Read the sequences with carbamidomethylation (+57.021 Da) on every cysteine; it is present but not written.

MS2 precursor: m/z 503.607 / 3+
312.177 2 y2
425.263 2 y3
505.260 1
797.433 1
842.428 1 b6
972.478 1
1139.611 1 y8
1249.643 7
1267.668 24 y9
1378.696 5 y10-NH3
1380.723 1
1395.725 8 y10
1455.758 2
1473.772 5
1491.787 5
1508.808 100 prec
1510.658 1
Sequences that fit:
1. LQQEK(+86.04)EELIHR - 0.85
Mods: hydroxyisobutyrylation on K5; Molecular formula: C65H109N19O22; Calculated mass: 1507.7995 Da; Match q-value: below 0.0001; Protein match: DNA repair protein RAD50 (Rad50, P70388); Position in protein: 922-932; Order not shown by the fragments: E4-E6, E7-L8, H10-R11

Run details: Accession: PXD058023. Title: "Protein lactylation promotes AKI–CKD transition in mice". The sample is from Mus musculus. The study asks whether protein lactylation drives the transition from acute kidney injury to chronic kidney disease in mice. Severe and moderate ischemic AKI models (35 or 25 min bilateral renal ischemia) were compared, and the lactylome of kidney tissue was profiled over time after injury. Conditions of this sample: material: kidney. Digestion enzyme: trypsin. Spectrometer: timsTOF Pro. Fragment peaks have been charge-reduced to 1+ wherever their charge could be determined.